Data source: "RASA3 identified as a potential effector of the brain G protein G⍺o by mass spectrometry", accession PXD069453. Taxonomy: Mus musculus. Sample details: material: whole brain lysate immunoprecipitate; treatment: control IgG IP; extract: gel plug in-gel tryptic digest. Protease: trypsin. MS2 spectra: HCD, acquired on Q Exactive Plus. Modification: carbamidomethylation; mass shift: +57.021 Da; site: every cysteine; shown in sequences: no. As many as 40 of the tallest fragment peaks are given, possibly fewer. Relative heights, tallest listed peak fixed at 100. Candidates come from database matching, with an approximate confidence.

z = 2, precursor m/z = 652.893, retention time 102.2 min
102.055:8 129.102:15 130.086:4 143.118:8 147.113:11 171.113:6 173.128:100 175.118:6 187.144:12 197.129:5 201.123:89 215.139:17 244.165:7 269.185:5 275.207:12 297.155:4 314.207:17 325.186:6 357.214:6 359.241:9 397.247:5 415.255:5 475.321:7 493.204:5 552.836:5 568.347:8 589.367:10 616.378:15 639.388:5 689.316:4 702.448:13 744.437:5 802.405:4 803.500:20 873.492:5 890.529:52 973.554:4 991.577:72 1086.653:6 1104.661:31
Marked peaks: y1 (147.113), y2 (275.207), y4 (475.321), y5 (589.367), y6 (702.448), y7 (803.500), y8 (890.529), y9 (991.577), y10 (1104.661), y10^2+ (552.836), b2 (201.123), b3 (314.207), b4 (415.255), y1-18 (129.102), y1-17 (130.086), y10-18 (1086.653), b4-18 (397.247), a2 (173.128), internal-LT-28 (187.144), internal-LT-18 (197.129), internal-LT (215.139)
Rank 1: SLLTSTINSIKK
Reliability: almost certain, 99%
Could also be: none found
Modified residues: none | Chemical formula: C57H105N15O19 | Theoretical neutral mass: 1303.7711 Da | Explained intensity: 81% | Bonds covered: 9 of 11 | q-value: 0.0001 | Protein match: Unconventional myosin-Va (Myo5a, Q99104) | Observed mass: 1303.771 Da | Stretches of unproven order: S1-L2, S9-I10